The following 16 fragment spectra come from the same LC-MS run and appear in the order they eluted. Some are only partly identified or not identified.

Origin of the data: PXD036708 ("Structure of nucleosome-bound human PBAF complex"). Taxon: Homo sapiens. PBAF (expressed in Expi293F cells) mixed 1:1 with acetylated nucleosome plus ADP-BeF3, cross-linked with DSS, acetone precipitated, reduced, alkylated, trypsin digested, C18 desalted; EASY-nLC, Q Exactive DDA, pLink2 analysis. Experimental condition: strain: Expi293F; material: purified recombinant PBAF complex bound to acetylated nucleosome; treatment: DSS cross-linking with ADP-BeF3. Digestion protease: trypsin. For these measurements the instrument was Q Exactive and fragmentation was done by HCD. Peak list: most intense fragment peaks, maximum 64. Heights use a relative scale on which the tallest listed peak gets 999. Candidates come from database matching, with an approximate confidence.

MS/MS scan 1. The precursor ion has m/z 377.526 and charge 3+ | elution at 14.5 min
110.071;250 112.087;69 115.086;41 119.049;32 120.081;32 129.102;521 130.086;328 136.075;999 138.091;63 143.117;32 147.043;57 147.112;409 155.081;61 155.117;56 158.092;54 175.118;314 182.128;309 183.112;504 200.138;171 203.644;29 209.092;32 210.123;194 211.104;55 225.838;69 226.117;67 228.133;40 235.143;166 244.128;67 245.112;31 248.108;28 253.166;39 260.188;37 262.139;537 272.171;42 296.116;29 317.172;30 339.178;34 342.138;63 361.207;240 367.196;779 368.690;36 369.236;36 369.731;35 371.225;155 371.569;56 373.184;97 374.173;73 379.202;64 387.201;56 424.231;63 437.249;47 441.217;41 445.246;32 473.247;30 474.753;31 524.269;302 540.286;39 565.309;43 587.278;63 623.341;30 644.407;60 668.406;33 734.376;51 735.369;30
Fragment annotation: 262.139 [y4-NH3(2+)], 175.118 [y1], 110.071 [immonium H], 112.087 [immonium R-NH3], 424.231 [y7(2+)], 155.081 [a2], 387.201 [y6-NH3(2+)], 158.092 [y1-NH3], 441.217 [y3], 540.286 [y4], 339.178 [y5(2+)], 474.753 [y8(2+)]
Assignment: (pyro)-EATGLHVHER
Confidence: very low

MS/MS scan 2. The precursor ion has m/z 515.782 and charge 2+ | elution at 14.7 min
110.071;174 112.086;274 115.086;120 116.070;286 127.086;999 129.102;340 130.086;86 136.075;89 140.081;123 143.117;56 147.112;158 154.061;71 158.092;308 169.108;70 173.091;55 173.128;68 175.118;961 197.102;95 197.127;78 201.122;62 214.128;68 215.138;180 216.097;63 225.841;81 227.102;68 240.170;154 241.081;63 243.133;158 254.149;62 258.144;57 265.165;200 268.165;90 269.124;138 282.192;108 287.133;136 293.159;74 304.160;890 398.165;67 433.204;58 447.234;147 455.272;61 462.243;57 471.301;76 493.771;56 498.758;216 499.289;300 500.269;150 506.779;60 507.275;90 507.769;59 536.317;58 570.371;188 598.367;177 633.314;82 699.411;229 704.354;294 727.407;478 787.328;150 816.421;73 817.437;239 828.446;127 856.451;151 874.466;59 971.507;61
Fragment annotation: 175.118 [y1], 304.160 [y2], 727.407 [b6], 158.092 [y1-NH3], 499.289 [b4], 704.354 [y6], 112.086 [immonium R-NH3], 817.437 [y7], 699.411 [a6], 570.371 [a5], 598.367 [b5], 856.451 [b7], 287.133 [y2-NH3], 507.275 [precursor-NH3(2+)], 633.314 [y5], 471.301 [a4], 214.128 [b1], 506.779 [precursor-H2O(2+)], 433.204 [y3]
Assignment: (cam)-RLATVEER
Confidence: fairly high

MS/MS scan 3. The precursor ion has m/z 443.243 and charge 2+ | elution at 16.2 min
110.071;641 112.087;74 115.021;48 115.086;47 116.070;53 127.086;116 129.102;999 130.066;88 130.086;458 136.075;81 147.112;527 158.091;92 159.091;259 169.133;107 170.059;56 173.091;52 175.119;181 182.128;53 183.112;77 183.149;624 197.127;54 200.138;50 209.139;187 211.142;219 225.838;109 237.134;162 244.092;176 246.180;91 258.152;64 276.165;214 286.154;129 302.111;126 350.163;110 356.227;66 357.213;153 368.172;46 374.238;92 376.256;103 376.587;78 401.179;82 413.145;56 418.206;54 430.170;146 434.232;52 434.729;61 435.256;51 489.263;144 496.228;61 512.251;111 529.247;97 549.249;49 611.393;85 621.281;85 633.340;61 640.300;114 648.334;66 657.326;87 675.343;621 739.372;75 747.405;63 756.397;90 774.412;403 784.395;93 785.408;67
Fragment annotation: nothing assigned
Assignment: unidentified

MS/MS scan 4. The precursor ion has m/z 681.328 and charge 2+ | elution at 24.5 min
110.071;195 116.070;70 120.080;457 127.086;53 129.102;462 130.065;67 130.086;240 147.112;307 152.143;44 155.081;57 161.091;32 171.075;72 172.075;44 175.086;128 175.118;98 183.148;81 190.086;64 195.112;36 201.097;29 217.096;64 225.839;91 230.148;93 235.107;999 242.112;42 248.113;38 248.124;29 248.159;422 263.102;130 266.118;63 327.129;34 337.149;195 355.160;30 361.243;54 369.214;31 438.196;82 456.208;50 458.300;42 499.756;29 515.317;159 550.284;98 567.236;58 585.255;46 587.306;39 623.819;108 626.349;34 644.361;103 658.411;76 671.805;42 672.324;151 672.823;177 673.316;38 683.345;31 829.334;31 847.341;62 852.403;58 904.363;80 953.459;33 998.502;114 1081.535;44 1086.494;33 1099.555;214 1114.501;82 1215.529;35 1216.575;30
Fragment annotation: 235.107 [a2], 129.102 [y1-H2O], 120.080 [immonium F], 248.159 [y2], 147.112 [y1], 130.086 [y1-NH3], 1099.555 [y10], 337.149 [internal-D(-h2o)EK-H2O], 672.823 [precursor-NH3(2+)], 515.317 [y5], 672.324 [precursor-H2O(2+)], 263.102 [b2], 998.502 [y9], 623.819 [y11(2+)], 644.361 [y6], 550.284 [y10(2+)], 230.148 [y2-H2O], 1114.501 [b10], 904.363 [b8], 847.341 [b7], 155.081 [internal-GP], 361.243 [y3], 127.086 [internal-GP-CO], 456.208 [internal-TD(-h2o)EK], 1081.535 [y10-H2O], 458.300 [y4], 1215.529 [b11], 626.349 [y6-H2O], 369.214 [internal-GPIT], 829.334 [b7-H2O], 355.160 [internal-D(-h2o)EK], 499.756 [y9(2+)]
Assignment: DFTD(-h2o)EKEGPITK
Confidence: low
Not ruled out: DFTDE(-h2o)KEGPITK, very low

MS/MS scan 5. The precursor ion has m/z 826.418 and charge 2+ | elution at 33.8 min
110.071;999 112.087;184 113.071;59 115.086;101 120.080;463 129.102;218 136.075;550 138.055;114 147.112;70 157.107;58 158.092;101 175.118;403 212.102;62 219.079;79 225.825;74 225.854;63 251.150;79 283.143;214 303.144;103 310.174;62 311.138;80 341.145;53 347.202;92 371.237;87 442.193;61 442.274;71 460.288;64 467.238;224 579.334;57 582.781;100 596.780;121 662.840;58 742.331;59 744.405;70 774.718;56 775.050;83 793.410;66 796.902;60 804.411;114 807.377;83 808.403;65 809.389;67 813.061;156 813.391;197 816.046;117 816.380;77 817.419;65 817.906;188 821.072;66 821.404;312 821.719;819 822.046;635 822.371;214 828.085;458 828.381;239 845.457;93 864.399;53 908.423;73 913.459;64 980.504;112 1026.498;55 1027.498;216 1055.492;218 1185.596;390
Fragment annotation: 110.071 [immonium H], 136.075 [immonium Y], 120.080 [immonium F], 175.118 [y1], 1185.596 [y10], 467.238 [b3], 1055.492 [b8], 1027.498 [a8], 283.143 [a2], 817.906 [precursor-NH3(2+)], 112.087 [immonium R-NH3], 596.780 [b9(2+)], 158.092 [y1-NH3], 845.457 [y7], 347.202 [y3], 807.377 [b6], 311.138 [b2], 251.150 [internal-HL], 908.423 [b7], 442.274 [y4-H2O], 744.405 [y6], 817.419 [precursor-H2O(2+)], 460.288 [y4], 212.102 [internal-PN], 442.193 [internal-PNET], 662.840 [y11-NH3(2+)], 157.107 [y1-H2O], 579.334 [y5-H2O], 341.145 [internal-PNE]
Assignment: FYRPNETFHLATR
Confidence: high

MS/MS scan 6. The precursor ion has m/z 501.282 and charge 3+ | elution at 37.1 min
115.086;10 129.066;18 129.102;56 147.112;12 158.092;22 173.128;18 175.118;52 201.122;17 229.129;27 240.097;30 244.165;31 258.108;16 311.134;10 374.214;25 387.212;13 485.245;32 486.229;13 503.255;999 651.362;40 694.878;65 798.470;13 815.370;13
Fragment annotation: 694.878 [y13(2+)], 129.102 [y1-H2O], 651.362 [y12(2+)], 244.165 [y2], 173.128 [a2], 201.122 [b2], 798.470 [y7], 147.112 [y1]
Assignment: ISGGNFKPDTLKPK
Confidence: fairly high

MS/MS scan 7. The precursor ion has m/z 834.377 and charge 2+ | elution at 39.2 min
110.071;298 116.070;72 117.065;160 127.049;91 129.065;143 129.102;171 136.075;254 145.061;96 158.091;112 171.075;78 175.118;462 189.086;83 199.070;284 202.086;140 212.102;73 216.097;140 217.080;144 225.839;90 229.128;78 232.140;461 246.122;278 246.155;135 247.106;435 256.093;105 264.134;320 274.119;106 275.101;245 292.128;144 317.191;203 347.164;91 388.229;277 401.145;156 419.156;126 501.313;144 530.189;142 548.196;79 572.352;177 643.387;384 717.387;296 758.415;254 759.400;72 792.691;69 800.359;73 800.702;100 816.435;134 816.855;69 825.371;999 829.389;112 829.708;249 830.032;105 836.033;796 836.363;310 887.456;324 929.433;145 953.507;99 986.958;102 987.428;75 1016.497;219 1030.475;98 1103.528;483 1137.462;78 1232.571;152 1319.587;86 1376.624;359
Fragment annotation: 825.371 [precursor-H2O(2+)], 1103.528 [y11], 175.118 [y1], 643.387 [y7], 1376.624 [y14], 887.456 [y9], 264.134 [a2], 199.070 [internal-SE-H2O], 388.229 [y4], 136.075 [immonium Y], 758.415 [y8], 275.101 [b2-NH3], 1016.497 [y10], 317.191 [y3], 572.352 [y6], 117.065 [internal-GS-CO], 1232.571 [y12], 501.313 [y5], 217.080 [internal-SE], 292.128 [b2], 246.155 [y2], 419.156 [b4-NH3], 158.091 [y1-NH3], 274.119 [b2-H2O], 145.061 [internal-GS], 127.049 [internal-GS-H2O], 189.086 [internal-SE-CO], 548.196 [b5-NH3], 229.128 [y2-NH3]
Assignment: QYGSESEEDAALAAAR
Confidence: high

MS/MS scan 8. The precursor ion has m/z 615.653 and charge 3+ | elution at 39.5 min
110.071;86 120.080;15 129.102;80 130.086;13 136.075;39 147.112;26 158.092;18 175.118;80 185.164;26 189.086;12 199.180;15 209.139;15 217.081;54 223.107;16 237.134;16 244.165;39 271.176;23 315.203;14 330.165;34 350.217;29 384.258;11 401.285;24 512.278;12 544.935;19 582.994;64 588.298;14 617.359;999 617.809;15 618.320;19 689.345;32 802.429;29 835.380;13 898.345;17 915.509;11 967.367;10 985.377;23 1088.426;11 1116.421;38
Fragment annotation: 110.071 [immonium H], 129.102 [y1-H2O], 582.994 [precursor-H3PO4(3+)], 244.165 [y2], 689.345 [y7], 802.429 [y8], 350.217 [b3], 185.164 [a2], 147.112 [y1], 544.935 [y15(3+)], 315.203 [y3], 588.298 [y6], 130.086 [y1-NH3], 915.509 [y9]
Assignment: VIHVES(ph)GKILTGTDAPK
Confidence: fairly high

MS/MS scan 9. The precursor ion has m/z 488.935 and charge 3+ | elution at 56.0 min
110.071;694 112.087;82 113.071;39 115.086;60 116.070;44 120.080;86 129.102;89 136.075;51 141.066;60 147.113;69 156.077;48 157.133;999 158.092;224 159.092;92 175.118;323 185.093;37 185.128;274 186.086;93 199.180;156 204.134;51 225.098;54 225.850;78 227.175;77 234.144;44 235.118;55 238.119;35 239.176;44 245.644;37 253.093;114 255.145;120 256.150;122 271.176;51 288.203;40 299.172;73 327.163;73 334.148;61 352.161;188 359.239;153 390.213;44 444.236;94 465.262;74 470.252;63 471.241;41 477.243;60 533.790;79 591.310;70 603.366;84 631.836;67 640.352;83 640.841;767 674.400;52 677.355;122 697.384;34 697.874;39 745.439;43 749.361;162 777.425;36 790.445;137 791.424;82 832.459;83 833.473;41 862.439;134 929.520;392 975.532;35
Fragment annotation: 157.133 [a2], 640.841 [y12(2+)], 110.071 [immonium H], 929.520 [y9], 175.118 [y1], 185.128 [b2], 158.092 [y1-NH3], 352.161 [internal-VN(deam)H], 359.239 [y3], 862.439 [b9], 253.093 [internal-N(deam)H], 603.366 [y5], 112.087 [immonium R-NH3], 533.790 [y10(2+)], 465.262 [y9(2+)], 327.163 [internal-PSAA], 591.310 [y11(2+)], 631.836 [y12-H2O(2+)], 235.118 [internal-HP], 225.098 [internal-N(deam)H-CO], 674.400 [y6], 271.176 [y2-NH3], 745.439 [y7], 288.203 [y2], 245.644 [y4(2+)], 185.093 [internal-PS], 975.532 [b10], 697.384 [y13(2+)]
Assignment: AIVN(deam)HPSAALMALR
Confidence: high

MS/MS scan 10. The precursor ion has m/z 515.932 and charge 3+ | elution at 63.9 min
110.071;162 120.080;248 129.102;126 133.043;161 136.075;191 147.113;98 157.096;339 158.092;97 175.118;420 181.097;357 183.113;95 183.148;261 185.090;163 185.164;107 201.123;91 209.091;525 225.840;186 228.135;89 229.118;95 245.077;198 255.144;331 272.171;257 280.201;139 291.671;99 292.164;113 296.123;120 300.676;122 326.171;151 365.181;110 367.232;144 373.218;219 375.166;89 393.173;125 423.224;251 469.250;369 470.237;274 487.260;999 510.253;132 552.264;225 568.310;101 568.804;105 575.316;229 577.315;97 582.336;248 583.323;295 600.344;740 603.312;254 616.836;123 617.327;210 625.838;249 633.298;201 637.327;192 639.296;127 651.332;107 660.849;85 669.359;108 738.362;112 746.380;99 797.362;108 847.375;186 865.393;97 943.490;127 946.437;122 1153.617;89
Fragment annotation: 487.260 [y4], 600.344 [y5], 209.091 [b2], 175.118 [y1], 469.250 [y4-H2O], 181.097 [a2], 157.096 [internal-PS-CO], 255.144 [y2-NH3], 583.323 [y5-NH3], 470.237 [y4-NH3], 272.171 [y2], 603.312 [b6], 423.224 [internal-PPID], 625.838 [y11(2+)], 582.336 [y5-H2O], 575.316 [a6], 552.264 [internal-PPIDE], 373.218 [y3], 617.327 [y11-NH3(2+)], 245.077 [internal-DE], 847.375 [b8], 185.090 [internal-PS], 326.171 [internal-PID], 510.253 [precursor-NH3(3+)], 393.173 [b4], 616.836 [y11-H2O(2+)], 300.676 [y5(2+)], 296.123 [b3], 292.164 [y5-NH3(2+)], 365.181 [a4], 669.359 [y12(2+)], 651.332 [internal-PPIDEV], 568.804 [y10-NH3(2+)], 568.310 [y10-H2O(2+)], 291.671 [y5-H2O(2+)], 158.092 [y1-NH3], 577.315 [y10(2+)], 229.118 [internal-ID], 201.123 [internal-ID-CO], 375.166 [b4-H2O], 228.135 [internal-IN], 1153.617 [y10]
Assignment: E(-h2o)PSPPIDEVINTPR
Confidence: low
Not ruled out: EPS(-h2o)PPIDEVINTPR, low

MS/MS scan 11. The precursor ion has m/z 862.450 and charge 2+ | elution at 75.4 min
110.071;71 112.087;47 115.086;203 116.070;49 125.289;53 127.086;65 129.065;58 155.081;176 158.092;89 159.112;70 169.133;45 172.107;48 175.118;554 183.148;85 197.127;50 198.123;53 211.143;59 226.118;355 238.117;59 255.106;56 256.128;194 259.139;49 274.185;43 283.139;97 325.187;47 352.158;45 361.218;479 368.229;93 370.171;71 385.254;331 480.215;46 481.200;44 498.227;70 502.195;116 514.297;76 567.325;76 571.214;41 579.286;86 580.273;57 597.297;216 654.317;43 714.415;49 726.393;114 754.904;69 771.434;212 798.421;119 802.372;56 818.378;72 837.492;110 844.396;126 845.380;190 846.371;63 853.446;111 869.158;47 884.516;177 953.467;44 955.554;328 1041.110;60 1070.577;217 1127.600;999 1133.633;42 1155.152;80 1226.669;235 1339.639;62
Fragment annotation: 1127.600 [y11], 175.118 [y1], 226.118 [internal-PQ], 385.254 [y3], 955.554 [y9], 1226.669 [y12], 1070.577 [y10], 597.297 [b7], 771.434 [y7], 884.516 [y8], 155.081 [internal-GP], 798.421 [y16(2+)], 726.393 [y14(2+)], 853.446 [precursor-H2O(2+)], 283.139 [internal-GPQ], 368.229 [y3-NH3], 158.092 [y1-NH3], 579.286 [b7-H2O], 183.148 [internal-PL-CO], 514.297 [y4], 370.171 [b5], 498.227 [b6], 754.904 [y15(2+)], 127.086 [internal-GP-CO], 1339.639 [b15], 211.143 [internal-PL], 129.065 [b2], 580.273 [b7-NH3], 255.106 [b4-H2O], 198.123 [internal-PQ-CO], 714.415 [y6], 112.087 [immonium R-NH3], 325.187 [internal-PQV], 480.215 [b6-H2O], 352.158 [b5-H2O], 481.200 [b6-NH3], 953.467 [b11], 654.317 [b8]
Assignment: GASGPQVGN(deam)ALGSLEPLR
Confidence: high

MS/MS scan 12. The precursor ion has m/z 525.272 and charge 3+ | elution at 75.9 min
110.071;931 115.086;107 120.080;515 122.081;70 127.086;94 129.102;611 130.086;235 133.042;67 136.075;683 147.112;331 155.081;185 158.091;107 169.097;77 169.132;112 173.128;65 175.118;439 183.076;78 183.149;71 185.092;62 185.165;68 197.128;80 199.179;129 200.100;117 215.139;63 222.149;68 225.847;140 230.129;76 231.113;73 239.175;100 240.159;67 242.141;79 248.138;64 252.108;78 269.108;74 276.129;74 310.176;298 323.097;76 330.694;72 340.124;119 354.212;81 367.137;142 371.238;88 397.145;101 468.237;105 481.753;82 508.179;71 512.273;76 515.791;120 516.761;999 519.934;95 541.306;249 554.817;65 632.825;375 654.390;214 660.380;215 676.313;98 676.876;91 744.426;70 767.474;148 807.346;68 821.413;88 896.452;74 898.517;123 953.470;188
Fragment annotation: 110.071 [immonium H], 136.075 [immonium Y], 129.102 [y1-H2O], 632.825 [b10(2+)], 147.112 [y1], 310.176 [y2], 541.306 [b4], 130.086 [y1-NH3], 654.390 [b5], 767.474 [b6], 367.137 [internal-HND], 898.517 [b7], 807.346 [y6]
Assignment: (carb)-RLVELLMHNDYK
Confidence: medium

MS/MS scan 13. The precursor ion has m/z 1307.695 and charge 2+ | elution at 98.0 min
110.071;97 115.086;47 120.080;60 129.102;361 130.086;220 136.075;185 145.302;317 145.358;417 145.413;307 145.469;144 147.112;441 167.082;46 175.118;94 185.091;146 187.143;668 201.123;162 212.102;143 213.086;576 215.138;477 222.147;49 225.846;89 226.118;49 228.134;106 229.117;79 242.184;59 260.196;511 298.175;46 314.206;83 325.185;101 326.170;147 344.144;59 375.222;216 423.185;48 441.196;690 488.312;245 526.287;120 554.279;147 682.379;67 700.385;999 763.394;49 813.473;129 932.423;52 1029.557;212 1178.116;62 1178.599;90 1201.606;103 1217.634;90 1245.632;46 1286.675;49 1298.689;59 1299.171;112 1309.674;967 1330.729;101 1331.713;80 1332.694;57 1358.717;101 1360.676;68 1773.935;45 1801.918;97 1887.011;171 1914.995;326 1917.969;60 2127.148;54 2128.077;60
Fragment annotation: 700.385 [y6], 441.196 [internal-PDID], 187.143 [a2], 213.086 [internal-PD], 260.196 [y2], 215.138 [b2], 147.112 [y1], 129.102 [y1-H2O], 1914.995 [b16], 488.312 [y4], 130.086 [y1-NH3], 375.222 [y3], 1029.557 [y17(2+)], 136.075 [immonium Y], 1887.011 [a16], 201.123 [internal-DI-CO], 326.170 [internal-IPD], 554.279 [internal-PDIDL], 185.091 [internal-PD-CO], 212.102 [internal-PN], 813.473 [y7], 1299.171 [precursor-NH3(2+)], 228.134 [internal-VQ], 1201.606 [b10], 325.185 [internal-PNI], 1801.918 [b15], 314.206 [b3], 229.117 [internal-DI], 682.379 [y6-H2O], 1178.116 [b20(2+)], 1298.689 [precursor-H2O(2+)], 344.144 [internal-DID], 242.184 [y2-H2O], 763.394 [b13(2+)], 1773.935 [a15]
Assignment: TLVQN(deam)NC(cam)LTRPNIYLIPDIDLK
Confidence: fairly high
Not ruled out: TLVQ(deam)NNC(cam)LTRPNIYLIPDIDLK, very low

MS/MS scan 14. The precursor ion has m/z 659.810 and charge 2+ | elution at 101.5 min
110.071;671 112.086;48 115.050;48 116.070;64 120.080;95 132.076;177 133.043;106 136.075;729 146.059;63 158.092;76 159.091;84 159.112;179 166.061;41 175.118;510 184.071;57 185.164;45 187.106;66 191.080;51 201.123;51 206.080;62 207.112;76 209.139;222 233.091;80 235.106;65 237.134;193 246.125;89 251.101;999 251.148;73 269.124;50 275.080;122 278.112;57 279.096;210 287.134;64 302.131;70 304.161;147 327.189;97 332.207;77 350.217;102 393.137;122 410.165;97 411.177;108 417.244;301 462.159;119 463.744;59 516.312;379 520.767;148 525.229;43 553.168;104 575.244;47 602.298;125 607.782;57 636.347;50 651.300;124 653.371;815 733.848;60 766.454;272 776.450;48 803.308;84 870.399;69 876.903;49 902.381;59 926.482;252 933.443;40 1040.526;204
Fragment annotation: 251.101 [a2], 653.371 [y5], 136.075 [immonium Y], 110.071 [immonium H], 175.118 [y1], 516.312 [y4], 417.244 [y3], 766.454 [y6], 926.482 [y7], 209.139 [internal-HV-CO], 279.096 [b2], 1040.526 [y8], 237.134 [internal-HV], 520.767 [y8(2+)], 304.161 [y2], 602.298 [y9(2+)], 651.300 [precursor-NH3(2+)], 393.137 [b3], 275.080 [internal-NC(cam)], 411.177 [internal-C(cam)IH], 133.043 [immonium C(cam)], 553.168 [b4], 350.217 [internal-IHV], 327.189 [y5(2+)], 803.308 [b6], 158.092 [y1-NH3], 251.148 [internal-IH], 287.134 [y2-NH3], 902.381 [b7], 463.744 [y7(2+)], 278.112 [internal-YN], 636.347 [y5-NH3], 112.086 [immonium R-NH3]
Assignment: DYNC(cam)IHVIER
Confidence: high

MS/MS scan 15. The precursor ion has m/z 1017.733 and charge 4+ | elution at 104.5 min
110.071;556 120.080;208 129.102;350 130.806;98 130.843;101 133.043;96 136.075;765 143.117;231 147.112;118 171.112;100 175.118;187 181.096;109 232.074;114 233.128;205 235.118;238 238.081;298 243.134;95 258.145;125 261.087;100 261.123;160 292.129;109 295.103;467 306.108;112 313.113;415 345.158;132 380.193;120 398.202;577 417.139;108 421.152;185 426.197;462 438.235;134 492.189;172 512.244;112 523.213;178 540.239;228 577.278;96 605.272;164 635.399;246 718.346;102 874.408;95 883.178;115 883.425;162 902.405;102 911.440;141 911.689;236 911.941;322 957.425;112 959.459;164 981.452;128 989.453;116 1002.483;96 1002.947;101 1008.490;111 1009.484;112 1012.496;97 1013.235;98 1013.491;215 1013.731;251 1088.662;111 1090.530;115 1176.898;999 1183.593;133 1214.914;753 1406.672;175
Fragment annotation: 1176.898 [y29(3+)], 136.075 [immonium Y], 1214.914 [y30(3+)], 398.202 [a5], 110.071 [immonium H], 295.103 [b4-H2O], 426.197 [b5], 313.113 [b4], 129.102 [y1-H2O], 238.081 [b3-H2O], 143.117 [internal-GI-CO], 540.239 [b6], 1013.491 [precursor-H2O(4+) 13C], 120.080 [immonium F], 233.128 [internal-PY-CO], 421.152 [internal-PYC(cam)], 523.213 [b6-NH3], 492.189 [internal-PYC(cam)A], 605.272 [internal-PYC(cam)AL], 261.123 [internal-PY], 438.235 [y3], 345.158 [internal-C(cam)AL], 258.145 [y2-NH3], 147.112 [y1], 232.074 [internal-C(cam)A], 512.244 [a6], 292.129 [internal-YQ], 171.112 [internal-GI], 1013.235 [precursor-H2O(4+)], 133.043 [immonium C(cam)], 243.134 [internal-IE]
Assignment: N(-nh3)GTGINPYC(cam)ALIEEAYGLDKIEFLQSHENQEIYQK
Confidence: low

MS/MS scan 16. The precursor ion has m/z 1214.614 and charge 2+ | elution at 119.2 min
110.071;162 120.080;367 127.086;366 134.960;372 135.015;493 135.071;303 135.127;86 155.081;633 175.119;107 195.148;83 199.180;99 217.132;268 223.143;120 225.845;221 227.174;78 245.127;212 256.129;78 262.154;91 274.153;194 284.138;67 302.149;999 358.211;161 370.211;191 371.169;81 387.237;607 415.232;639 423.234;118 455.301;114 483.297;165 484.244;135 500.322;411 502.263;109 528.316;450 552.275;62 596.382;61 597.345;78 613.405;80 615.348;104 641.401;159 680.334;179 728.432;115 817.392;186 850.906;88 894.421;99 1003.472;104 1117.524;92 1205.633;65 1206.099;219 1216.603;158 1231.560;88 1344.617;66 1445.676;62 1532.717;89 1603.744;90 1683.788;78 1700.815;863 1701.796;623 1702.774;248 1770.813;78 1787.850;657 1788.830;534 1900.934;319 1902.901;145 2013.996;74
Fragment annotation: 302.149 [b3], 1700.815 [y14], 1787.850 [y15], 415.232 [b4], 155.081 [b2], 387.237 [a4], 528.316 [b5], 500.322 [a5], 120.080 [immonium F], 127.086 [a2], 1900.934 [y16], 217.132 [internal-PF-CO], 1206.099 [precursor-NH3(2+)], 245.127 [internal-PF], 274.153 [a3], 817.392 [y6], 680.334 [y5], 110.071 [immonium H], 358.211 [internal-PFL], 641.401 [b6], 423.234 [y3], 728.432 [b7], 175.119 [y1], 1003.472 [y7], 199.180 [internal-LI-CO], 894.421 [y15(2+)], 1117.524 [y8], 1603.744 [y13], 1532.717 [y12], 850.906 [y14(2+)], 1231.560 [y9], 613.405 [a6], 1770.813 [y15-NH3], 227.174 [internal-LI], 1683.788 [y14-NH3], 256.129 [internal-SPA], 2013.996 [y17], 284.138 [b3-H2O], 552.275 [y4], 1445.676 [y11]
Assignment: GPFLIISPASTLNNWHQEFTR
Confidence: high